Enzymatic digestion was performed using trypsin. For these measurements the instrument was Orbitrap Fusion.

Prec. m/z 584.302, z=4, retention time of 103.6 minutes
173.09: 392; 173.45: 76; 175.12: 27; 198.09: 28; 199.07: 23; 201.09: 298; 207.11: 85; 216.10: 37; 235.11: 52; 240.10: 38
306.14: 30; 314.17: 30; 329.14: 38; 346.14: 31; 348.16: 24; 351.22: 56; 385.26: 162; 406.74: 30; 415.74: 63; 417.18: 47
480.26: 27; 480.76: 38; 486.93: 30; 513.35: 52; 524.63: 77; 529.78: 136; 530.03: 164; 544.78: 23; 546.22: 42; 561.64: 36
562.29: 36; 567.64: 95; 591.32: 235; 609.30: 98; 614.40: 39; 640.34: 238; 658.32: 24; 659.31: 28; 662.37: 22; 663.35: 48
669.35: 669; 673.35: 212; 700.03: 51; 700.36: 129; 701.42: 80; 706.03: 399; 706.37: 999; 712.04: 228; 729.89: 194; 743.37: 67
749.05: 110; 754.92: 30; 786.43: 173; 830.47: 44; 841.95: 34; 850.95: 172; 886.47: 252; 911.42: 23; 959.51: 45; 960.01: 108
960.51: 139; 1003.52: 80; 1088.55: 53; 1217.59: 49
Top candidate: AEQSFAELLKEEEESTKPIR
Assignment confidence: 99%
Mods: none
Chemical formula: C101H164N26O37
Theoretical neutral mass: 2333.1751 Da
Backbone bonds with an ion: 17 of 19
Precursor neutral mass: 2333.179 Da
Peptide ends: one end was not made by the enzyme
Residues whose order the peaks leave open: A1-E2, P18-I19
Peak assignments: 173.09 [a2] | 175.12 [y1] | 198.09 [int(QS-H2O)] | 201.09 [b2] | 207.11 [int(SF-CO)] | 216.10 [int(QS)] | 235.11 [int(SF)] | 306.14 [int(SFA)] | 314.17 [int(AEL)] | 329.14 [b3] | 348.16 [int(FAE)] | 351.22 [y6++] | 385.26 [y3] | 406.74 [y7-H2O++] | 415.74 [y7++] | 480.26 [y8++] | 486.93 [y12+++] | 513.35 [y4] | 524.63 [y13+++] | 544.78 [y9++] | 546.22 [b5-NH3] | 567.64 [y14+++] | 591.32 [y15+++] | 609.30 [y10++] | 614.40 [y5] | 640.34 [y16+++] | 669.35 [y17+++] | 673.35 [y11++] | 701.42 [y6] | 712.04 [y18+++] | 729.89 [y12++] | 786.43 [y13++] | 830.47 [y7] | 841.95 [y14-H2O++] | 850.95 [y14++] | 886.47 [y15++] | 911.42 [b16++] | 959.51 [y8] | 960.01 [y16++] | 960.51 [y16++ isotope] | 1003.52 [y17++] | 1088.55 [y9] | 1217.59 [y10]